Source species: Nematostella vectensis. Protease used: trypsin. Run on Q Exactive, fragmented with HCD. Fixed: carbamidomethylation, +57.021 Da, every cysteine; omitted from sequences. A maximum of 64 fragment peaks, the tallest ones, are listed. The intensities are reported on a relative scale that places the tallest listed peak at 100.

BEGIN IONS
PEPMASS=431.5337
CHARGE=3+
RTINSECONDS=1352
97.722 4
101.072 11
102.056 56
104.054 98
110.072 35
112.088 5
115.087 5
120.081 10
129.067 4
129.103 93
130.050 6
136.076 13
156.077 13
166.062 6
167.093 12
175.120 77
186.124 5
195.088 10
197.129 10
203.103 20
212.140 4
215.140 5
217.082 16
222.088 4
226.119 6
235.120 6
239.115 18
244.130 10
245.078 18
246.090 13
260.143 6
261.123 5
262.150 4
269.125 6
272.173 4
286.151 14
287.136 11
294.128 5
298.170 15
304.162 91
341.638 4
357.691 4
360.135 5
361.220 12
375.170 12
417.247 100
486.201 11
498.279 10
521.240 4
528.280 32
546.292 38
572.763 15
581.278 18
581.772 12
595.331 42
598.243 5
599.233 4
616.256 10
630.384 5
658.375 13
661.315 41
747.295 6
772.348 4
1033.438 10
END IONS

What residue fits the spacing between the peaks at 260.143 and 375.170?
gap=115.027; residue=aspartate (D); residue mass=115.027

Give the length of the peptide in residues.
Residues: 10.

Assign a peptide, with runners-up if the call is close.
MKDEQDEIER, probability 99%

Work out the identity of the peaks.
y3 417.247
M immonium 104.054
y2 304.162
y1 175.120
E immonium 102.056
y5 661.315
y4 546.292
y4-H2O 528.280
y9++ 581.278
internal DE 245.078
internal DE-CO 217.082
y9-NH3++ 572.763
y2-H2O 286.151
b3 375.170
Q immonium 101.072
y2-NH3 287.136
b4-H2O 486.201
internal KD 244.130
y8 1033.438
b6 747.295
b2 260.143
R-NH3 immonium 112.088
y6-NH3 772.348

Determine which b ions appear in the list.
b2, b3 and b6.

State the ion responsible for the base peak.
The ion observed at m/z 417.247 is y3. It represents the last 3 residues (IER), charge 1+.

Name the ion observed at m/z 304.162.
m/z 304.162 represents y2, namely the last 2 residues (ER), charge 1+.

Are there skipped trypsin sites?
1, located after K2.